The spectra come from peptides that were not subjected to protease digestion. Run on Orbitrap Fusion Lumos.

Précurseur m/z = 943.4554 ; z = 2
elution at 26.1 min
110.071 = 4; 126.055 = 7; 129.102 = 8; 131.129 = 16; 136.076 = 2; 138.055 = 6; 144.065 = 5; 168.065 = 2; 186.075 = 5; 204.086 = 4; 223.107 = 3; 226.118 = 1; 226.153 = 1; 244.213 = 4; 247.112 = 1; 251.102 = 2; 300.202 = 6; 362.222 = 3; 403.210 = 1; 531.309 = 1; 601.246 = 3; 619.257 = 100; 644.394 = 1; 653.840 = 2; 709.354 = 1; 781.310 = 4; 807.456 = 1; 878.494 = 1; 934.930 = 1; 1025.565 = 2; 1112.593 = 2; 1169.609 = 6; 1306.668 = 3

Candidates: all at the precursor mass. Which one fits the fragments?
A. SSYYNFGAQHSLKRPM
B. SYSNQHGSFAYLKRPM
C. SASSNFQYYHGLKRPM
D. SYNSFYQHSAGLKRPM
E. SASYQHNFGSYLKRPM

B, peptide SYSNQHGSFAYLKRPM.

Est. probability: 99%
Fragment matches: {"110.07": "immonium H", "136.08": "immonium Y", "223.11": "a2", "247.11": "y2", "251.10": "b2", "403.21": "y3", "531.31": "y4", "644.39": "y5", "653.84": "y11²⁺", "709.35": "y12-NH3²⁺", "807.46": "y6", "878.49": "y7", "934.93": "precursor-NH3²⁺", "1025.57": "y8", "1112.59": "y9", "1169.61": "y10", "1306.67": "y11"}